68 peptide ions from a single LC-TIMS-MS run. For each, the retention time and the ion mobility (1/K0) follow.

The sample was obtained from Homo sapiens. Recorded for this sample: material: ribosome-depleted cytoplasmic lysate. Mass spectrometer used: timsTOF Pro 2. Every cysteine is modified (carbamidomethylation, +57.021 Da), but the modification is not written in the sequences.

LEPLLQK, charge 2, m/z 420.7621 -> 1/K0 0.757, RT 48.1 min
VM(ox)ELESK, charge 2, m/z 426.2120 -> 1/K0 0.801, RT 13.3 min
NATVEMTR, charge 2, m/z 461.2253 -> 1/K0 0.797, RT 18.1 min
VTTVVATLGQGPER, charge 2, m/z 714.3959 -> 1/K0 1.023, RT 54.8 min
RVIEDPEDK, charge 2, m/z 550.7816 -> 1/K0 0.863, RT 15.1 min
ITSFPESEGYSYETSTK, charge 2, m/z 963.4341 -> 1/K0 1.126, RT 55.0 min
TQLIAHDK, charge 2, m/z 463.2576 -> 1/K0 0.822, RT 12.4 min
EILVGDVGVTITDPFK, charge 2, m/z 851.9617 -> 1/K0 1.075, RT 103.0 min
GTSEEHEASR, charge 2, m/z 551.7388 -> 1/K0 0.832, RT 4.1 min
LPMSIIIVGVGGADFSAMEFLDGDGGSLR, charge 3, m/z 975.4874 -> 1/K0 1.154, RT 105.6 min
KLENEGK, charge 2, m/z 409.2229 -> 1/K0 0.743, RT 2.8 min
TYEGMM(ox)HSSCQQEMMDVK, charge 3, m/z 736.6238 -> 1/K0 0.890, RT 38.1 min
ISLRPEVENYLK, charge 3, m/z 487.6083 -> 1/K0 0.800, RT 65.1 min
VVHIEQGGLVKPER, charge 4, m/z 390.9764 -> 1/K0 0.762, RT 33.2 min
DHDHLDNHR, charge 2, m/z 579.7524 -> 1/K0 0.843, RT 6.0 min
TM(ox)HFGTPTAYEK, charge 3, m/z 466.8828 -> 1/K0 0.752, RT 27.8 min
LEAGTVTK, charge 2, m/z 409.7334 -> 1/K0 0.743, RT 15.9 min
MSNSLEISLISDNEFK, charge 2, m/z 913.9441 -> 1/K0 1.128, RT 89.2 min
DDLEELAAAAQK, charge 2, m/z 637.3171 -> 1/K0 0.983, RT 65.7 min
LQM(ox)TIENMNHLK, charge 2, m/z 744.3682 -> 1/K0 1.010, RT 38.0 min
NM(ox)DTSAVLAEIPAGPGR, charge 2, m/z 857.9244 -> 1/K0 1.053, RT 71.3 min
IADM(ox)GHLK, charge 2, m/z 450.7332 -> 1/K0 0.801, RT 10.8 min
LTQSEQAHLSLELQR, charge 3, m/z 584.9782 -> 1/K0 0.865, RT 51.8 min
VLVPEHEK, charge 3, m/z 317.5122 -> 1/K0 0.685, RT 17.3 min
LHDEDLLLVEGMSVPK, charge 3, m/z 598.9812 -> 1/K0 0.894, RT 82.9 min
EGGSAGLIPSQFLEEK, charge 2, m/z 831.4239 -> 1/K0 1.069, RT 83.2 min
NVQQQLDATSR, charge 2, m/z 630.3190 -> 1/K0 0.891, RT 24.8 min
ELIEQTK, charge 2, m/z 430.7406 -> 1/K0 0.780, RT 19.7 min
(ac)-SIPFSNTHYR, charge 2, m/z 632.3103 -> 1/K0 0.947, RT 58.8 min
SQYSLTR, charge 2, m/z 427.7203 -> 1/K0 0.756, RT 21.3 min
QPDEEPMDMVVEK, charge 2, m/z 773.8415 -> 1/K0 1.000, RT 58.4 min
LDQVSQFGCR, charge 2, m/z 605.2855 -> 1/K0 0.891, RT 37.3 min
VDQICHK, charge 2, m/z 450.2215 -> 1/K0 0.778, RT 9.0 min
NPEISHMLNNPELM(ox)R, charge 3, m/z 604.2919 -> 1/K0 0.870, RT 56.8 min
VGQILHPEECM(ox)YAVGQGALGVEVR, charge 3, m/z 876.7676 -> 1/K0 1.058, RT 72.2 min
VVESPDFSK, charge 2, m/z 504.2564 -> 1/K0 0.824, RT 31.9 min
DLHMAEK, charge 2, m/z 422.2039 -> 1/K0 0.754, RT 14.6 min
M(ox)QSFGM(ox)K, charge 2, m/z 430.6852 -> 1/K0 0.761, RT 11.7 min
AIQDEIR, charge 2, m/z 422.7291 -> 1/K0 0.763, RT 27.7 min
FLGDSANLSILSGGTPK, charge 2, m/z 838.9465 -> 1/K0 1.062, RT 84.3 min
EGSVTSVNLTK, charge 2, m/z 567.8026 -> 1/K0 0.878, RT 34.9 min
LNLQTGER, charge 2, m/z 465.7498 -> 1/K0 0.789, RT 26.1 min
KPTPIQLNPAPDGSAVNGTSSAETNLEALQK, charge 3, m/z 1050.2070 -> 1/K0 1.058, RT 70.5 min
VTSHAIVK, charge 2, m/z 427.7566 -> 1/K0 0.778, RT 10.5 min
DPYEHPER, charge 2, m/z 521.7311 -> 1/K0 0.820, RT 11.3 min
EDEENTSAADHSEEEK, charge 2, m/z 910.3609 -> 1/K0 1.050, RT 9.4 min
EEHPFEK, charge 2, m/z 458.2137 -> 1/K0 0.788, RT 11.5 min
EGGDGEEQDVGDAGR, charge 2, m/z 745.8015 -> 1/K0 0.925, RT 15.0 min
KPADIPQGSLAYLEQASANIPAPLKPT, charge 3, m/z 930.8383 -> 1/K0 1.034, RT 99.6 min
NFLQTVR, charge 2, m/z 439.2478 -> 1/K0 0.794, RT 44.9 min
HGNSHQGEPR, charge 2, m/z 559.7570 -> 1/K0 0.850, RT 0.0 min
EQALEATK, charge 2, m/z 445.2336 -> 1/K0 0.767, RT 13.8 min
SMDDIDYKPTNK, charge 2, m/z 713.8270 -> 1/K0 0.962, RT 30.1 min
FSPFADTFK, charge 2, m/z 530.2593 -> 1/K0 0.850, RT 70.1 min
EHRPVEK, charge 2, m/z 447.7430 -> 1/K0 0.770, RT 2.2 min
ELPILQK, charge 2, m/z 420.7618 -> 1/K0 0.757, RT 48.1 min
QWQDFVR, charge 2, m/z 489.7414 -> 1/K0 0.838, RT 54.5 min
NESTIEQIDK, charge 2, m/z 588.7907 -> 1/K0 0.871, RT 28.7 min
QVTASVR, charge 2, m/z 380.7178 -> 1/K0 0.735, RT 11.5 min
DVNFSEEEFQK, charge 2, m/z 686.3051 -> 1/K0 0.944, RT 54.5 min
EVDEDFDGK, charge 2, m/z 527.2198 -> 1/K0 0.818, RT 24.6 min
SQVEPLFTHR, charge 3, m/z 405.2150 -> 1/K0 0.727, RT 39.0 min
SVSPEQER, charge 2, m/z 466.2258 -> 1/K0 0.777, RT 10.3 min
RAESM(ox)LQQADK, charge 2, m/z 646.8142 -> 1/K0 0.915, RT 9.6 min
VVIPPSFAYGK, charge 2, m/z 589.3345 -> 1/K0 0.893, RT 69.9 min
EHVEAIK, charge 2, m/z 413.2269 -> 1/K0 0.781, RT 10.8 min
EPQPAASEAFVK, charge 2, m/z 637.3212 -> 1/K0 0.920, RT 42.3 min
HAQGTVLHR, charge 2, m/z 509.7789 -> 1/K0 0.834, RT 9.0 min